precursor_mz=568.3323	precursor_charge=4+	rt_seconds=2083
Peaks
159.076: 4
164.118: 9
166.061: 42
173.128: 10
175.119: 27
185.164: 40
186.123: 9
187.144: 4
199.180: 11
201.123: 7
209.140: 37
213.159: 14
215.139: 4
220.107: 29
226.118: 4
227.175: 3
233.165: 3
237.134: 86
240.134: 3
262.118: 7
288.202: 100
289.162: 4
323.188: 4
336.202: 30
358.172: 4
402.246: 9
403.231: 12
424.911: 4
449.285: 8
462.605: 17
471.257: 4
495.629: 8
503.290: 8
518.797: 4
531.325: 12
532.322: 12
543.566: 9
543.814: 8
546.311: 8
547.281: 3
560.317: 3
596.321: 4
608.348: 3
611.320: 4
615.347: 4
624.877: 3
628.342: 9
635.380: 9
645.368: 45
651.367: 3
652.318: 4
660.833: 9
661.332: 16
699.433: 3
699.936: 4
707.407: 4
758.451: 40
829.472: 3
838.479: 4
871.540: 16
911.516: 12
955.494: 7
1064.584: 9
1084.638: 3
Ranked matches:
1. VHVIFNYKGKNVLINKDIR: very strong, 99%
Modifications: none; Elemental formula: C105H172N30O26; Theoretical neutral mass: 2269.3059 Da; Intensity explained: 68%; Backbone bonds with an ion: 14 of 18
Ions assigned: y2 = 288.202, b2 = 237.134, y5 = 645.368, int(VI-CO) = 185.164, y6 = 758.451, a2 = 209.140, b3 = 336.202, y1 = 175.119, y7 = 871.540, int(VI) = 213.159, y4 = 531.325, y3 = 403.231, y15^2 = 911.516, int(LI-CO) = 199.180, y11^2 = 635.380, y5-NH3 = 628.342, int(KG) = 186.123, y18^4 = 543.566, y18^4 isotope = 543.814, b4 = 449.285, int(FN) = 262.118, y12^2 isotope = 699.936, int(INKD) = 471.257, int(NKD) = 358.172, y5^2 = 323.188, y14-NH3^2 = 829.472, y12^2 = 699.433, int(LI) = 227.175, y9 = 1084.638

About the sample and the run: Biological source: Homo sapiens. Experimental condition: clinical group: rheumatoid arthritis; material: CD14+ monocytes; method: LC-MS/MS Q Exactive. The enzyme used for digestion was trypsin. Peptides were fragmented with HCD.